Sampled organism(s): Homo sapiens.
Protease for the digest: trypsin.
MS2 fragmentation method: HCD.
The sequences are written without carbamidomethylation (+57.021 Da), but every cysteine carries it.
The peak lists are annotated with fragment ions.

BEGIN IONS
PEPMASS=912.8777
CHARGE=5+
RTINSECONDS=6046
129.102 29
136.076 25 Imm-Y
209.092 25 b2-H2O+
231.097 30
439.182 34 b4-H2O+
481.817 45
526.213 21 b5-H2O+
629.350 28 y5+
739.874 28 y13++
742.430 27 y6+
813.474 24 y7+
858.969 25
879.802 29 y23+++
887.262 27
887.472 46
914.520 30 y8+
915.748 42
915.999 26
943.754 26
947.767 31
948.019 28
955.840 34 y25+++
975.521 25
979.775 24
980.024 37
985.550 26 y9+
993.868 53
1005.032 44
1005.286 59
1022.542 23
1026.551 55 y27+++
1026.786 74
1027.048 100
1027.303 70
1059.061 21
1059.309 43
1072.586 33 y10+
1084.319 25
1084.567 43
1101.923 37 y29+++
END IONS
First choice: EPTESTQQLNKPEVLEVTLNRPFLFAVYDQSATALHFLGR selected as M+1 (80%)
Neutral mass: 4559.352 Da (M+1 peak)